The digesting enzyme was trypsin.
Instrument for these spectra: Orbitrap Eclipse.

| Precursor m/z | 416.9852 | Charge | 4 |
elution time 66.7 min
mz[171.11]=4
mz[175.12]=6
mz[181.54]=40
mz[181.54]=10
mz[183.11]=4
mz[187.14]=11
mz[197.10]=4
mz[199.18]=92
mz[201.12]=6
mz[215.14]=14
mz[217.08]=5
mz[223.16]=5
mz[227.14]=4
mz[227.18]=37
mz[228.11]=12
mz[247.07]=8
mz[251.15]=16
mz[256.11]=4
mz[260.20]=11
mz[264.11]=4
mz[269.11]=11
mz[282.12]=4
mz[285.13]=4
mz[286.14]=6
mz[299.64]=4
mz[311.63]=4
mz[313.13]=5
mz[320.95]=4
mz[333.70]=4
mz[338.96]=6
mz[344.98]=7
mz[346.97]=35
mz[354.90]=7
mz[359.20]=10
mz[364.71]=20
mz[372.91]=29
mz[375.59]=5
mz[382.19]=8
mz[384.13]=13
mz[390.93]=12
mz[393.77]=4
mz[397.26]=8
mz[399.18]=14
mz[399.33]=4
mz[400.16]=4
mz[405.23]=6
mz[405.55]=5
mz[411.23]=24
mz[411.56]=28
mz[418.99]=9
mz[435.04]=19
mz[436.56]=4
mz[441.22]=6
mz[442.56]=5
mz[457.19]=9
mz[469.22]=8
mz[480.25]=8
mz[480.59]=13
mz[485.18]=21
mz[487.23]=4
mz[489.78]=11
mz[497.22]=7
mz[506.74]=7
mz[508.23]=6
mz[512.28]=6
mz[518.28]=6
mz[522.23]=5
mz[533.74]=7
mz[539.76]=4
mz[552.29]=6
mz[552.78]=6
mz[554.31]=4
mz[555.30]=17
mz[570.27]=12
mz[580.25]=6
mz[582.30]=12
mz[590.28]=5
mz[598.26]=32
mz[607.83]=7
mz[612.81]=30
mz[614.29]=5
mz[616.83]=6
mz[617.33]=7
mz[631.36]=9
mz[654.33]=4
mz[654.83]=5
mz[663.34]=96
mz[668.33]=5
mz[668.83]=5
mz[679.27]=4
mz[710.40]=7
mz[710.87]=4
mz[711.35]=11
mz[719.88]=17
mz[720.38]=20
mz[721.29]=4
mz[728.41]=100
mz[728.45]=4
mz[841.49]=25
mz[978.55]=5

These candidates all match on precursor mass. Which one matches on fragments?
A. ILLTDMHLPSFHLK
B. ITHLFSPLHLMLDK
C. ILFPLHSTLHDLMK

Pick A, ILLTDMHLPSFHLK. Matched b and y ions stand at 15 for A, 1 for B and 3 for C.

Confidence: 0.99
Interpreted peaks: 187.14 internal LT-CO; 199.18 a2; 215.14 internal LT; 217.08 internal TD; 223.16 internal HL-CO; 227.18 b2; 247.07 internal DM; 251.15 internal HL; 260.20 y2; 269.11 internal MH; 285.13 internal FH; 364.71 y6++; 382.19 internal MHL; 384.13 internal DMH; 397.26 y3; 442.56 y11+++; 469.22 internal PSFH; 480.25 y12+++; 480.59 y12+++ isotope; 485.18 internal TDMH; 489.78 y8++; 497.22 internal DMHL; 555.30 y9++; 582.30 internal PSFHL; 612.81 y10++; 631.36 y5; 654.33 y11-H2O++; 654.83 y11-H2O++ isotope; 663.34 y11++; 710.40 y6-H2O; 710.87 y12-H2O++; 719.88 y12++; 720.38 y12++ isotope; 728.41 y6; 841.49 y7; 978.55 y8